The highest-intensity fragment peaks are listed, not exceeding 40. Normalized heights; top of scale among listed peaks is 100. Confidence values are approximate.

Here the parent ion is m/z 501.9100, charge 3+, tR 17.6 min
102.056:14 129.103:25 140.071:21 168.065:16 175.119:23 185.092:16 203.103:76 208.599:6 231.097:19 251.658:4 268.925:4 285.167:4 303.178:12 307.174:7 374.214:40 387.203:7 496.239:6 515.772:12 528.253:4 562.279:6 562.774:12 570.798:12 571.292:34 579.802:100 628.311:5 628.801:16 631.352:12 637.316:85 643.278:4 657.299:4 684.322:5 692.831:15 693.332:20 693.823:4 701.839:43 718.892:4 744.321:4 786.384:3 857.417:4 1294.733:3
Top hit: TEDQRNEEKAQR
Match confidence: very high
Mods: none; Chemical formula: C58H98N22O25; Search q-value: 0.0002; From protein: Guanine nucleotide-binding protein G(s) subunit alpha isoforms short (GNAS, P63092); Organism: Homo sapiens; Precursor neutral mass: 1502.708 Da
Labelled peaks: 175.119 y(1) | 303.178 y(2) | 374.214 y(3) | 251.658 y(4)^2+ | 631.352 y(5) | 515.772 y(8)^2+ | 579.802 y(9)^2+ | 637.316 y(10)^2+ | 701.839 y(11)^2+ | 231.097 b(2) | 744.321 b(6) | 285.167 y(2)-H2O | 307.174 y(5)-H2O^2+ | 857.417 y(7)-NH3 | 570.798 y(9)-H2O^2+ | 571.292 y(9)-NH3^2+ | 628.311 y(10)-H2O^2+ | 628.801 y(10)-NH3^2+ | 692.831 y(11)-H2O^2+ | 693.332 y(11)-NH3^2+ | 203.103 a(2) | 496.239 precursor-NH3^3+ | 528.253 QRNE internal | 102.056 immonium E

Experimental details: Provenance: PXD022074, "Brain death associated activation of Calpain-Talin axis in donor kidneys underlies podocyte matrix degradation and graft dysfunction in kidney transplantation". The sample analysed here came from Homo sapiens. Sample details: run type: fraction series; material: kidney cortex biopsy, pooled; fraction: gel slice 15. Proteins were cut into peptides with trypsin. Run on Q Exactive HF.